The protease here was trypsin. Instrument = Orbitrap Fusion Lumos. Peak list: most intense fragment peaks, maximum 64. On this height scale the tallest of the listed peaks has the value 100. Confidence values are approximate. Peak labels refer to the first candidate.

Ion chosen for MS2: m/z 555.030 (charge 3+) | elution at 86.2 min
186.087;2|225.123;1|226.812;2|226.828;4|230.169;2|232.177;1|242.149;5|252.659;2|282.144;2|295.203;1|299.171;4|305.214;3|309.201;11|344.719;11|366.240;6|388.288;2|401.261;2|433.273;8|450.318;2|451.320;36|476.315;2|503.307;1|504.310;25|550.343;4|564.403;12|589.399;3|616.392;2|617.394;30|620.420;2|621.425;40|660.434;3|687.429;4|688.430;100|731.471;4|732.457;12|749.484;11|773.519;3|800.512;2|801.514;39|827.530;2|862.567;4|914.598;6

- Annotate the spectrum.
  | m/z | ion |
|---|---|
| 186.087 | int QG |
| 242.149 | int LQ |
| 299.171 | int LQG |
| 305.214 | intact tag |
| 433.273 | b1 |
| 451.320 | y1 |
| 476.315 | a2 |
| 504.310 | b2 |
| 564.403 | y2 |
| 589.399 | a3 |
| 617.394 | b3 |
| 621.425 | y3 |
| 660.434 | a4 |
| 688.430 | b4 |
| 731.471 | y4-H2O |
| 732.457 | y4-NH3 |
| 749.484 | y4 |
| 773.519 | a5 |
| 801.514 | b5 |
| 862.567 | y5 |
| 914.598 | b6 |

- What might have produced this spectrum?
  [TMTpro]-QALAILQGLK[TMTpro]
Probability correct: 99%
Runners-up: none

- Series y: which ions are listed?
  y1, y2, y3, y4 and y5.

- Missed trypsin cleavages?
  No missed cleavages.

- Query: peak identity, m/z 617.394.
  m/z 617.394, ion b3, the first 3 residues (QAL), charge 1+.

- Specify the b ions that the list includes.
  b1, b2, b3, b4, b5 and b6.